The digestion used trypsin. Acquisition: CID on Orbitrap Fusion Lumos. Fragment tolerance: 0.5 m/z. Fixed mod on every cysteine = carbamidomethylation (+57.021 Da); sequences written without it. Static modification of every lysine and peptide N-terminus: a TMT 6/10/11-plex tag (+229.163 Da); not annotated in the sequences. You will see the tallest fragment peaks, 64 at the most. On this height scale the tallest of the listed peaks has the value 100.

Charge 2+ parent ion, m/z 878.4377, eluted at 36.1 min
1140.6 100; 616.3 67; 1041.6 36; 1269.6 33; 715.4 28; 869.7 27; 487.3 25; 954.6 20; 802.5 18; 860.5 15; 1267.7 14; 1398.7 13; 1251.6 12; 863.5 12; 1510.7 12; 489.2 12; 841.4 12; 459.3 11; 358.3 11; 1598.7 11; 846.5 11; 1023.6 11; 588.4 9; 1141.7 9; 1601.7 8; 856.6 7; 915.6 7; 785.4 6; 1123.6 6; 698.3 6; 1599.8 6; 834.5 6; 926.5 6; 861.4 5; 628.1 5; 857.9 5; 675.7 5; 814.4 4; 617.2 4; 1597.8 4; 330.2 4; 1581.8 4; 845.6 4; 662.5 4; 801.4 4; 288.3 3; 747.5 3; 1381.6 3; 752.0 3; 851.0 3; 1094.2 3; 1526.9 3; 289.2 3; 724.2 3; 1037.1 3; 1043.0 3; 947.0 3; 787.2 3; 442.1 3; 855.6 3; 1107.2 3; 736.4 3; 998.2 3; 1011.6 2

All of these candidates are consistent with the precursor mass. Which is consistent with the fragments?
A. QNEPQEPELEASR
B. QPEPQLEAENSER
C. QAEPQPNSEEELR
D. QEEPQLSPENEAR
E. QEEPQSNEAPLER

D, which is QEEPQLSPENEAR.

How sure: 0.99
What each peak is:
* 330.2 = a1
* 358.3 = b1 or y6(2+)
* 459.3 = a2
* 487.3 = b2
* 489.2 = y4
* 588.4 = a3
* 616.3 = b3
* 617.2 = b3 M+1
* 698.3 = y6-NH3
* 715.4 = y6
* 785.4 = y7-NH3
* 802.5 = y7
* 841.4 = b5
* 869.7 = p-H2O(2+)
* 915.6 = y8
* 926.5 = a6
* 954.6 = b6
* 1023.6 = b7-H2O
* 1041.6 = b7
* 1123.6 = y10-NH3
* 1140.6 = y10
* 1141.7 = y10 M+1
* 1251.6 = y11-H2O
* 1267.7 = b9
* 1269.6 = y11
* 1398.7 = y12
* 1510.7 = b11
* 1581.8 = b12